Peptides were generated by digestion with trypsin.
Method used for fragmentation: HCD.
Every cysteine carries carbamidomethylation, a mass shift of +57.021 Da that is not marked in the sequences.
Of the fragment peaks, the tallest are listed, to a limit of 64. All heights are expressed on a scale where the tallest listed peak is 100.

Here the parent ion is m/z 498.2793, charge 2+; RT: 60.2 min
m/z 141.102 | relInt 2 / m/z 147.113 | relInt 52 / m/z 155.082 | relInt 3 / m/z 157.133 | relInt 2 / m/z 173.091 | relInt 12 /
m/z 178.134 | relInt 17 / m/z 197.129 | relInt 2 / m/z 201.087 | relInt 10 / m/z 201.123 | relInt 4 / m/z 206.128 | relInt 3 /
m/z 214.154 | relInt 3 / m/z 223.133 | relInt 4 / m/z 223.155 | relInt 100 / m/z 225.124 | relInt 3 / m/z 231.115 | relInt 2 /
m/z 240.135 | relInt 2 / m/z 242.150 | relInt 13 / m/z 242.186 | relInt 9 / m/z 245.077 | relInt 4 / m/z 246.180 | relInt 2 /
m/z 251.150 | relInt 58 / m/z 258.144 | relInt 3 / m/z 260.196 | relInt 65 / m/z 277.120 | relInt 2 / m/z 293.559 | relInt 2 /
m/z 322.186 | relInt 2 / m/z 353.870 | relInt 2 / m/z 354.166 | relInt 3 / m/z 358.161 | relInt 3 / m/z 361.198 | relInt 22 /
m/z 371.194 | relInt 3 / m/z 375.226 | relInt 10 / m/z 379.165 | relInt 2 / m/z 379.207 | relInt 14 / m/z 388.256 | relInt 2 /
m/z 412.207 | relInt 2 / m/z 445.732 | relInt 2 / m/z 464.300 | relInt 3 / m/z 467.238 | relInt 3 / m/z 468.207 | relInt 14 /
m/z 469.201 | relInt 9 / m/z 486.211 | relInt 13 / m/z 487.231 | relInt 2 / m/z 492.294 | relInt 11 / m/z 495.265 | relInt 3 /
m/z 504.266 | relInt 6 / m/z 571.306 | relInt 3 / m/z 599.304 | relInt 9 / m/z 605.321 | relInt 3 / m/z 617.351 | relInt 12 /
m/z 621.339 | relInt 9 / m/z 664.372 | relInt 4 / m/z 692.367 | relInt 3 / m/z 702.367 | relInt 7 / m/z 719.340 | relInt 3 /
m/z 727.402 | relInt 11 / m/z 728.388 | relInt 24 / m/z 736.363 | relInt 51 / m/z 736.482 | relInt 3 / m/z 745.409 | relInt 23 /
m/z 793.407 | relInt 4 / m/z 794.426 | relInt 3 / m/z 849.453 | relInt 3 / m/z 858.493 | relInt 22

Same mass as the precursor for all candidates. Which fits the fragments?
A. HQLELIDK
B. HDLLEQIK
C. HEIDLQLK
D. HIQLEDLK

HIQLEDLK, labeled D.

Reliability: 0.99
Assignments:
| m/z | ion |
|---|---|
| 223.155 | a2 |
| 260.196 | y2 |
| 251.150 | b2 |
| 147.113 | y1 |
| 736.363 | b6 |
| 728.388 | y6-NH3 |
| 745.409 | y6 |
| 361.198 | b3-H2O |
| 858.493 | y7 |
| 379.207 | b3 |
| 242.150 | internal IQ |
| 617.351 | y5 |
| 492.294 | b4 |
| 727.402 | y6-H2O |
| 375.226 | y3 |
| 242.186 | y2-H2O |
| 621.339 | b5 |
| 504.266 | y4 |
| 245.077 | internal ED |
| 849.453 | b7 |
| 358.161 | internal LED |
| 464.300 | a4 |
| 719.340 | b6-NH3 |
| 371.194 | internal QLE |
| 214.154 | internal IQ-CO |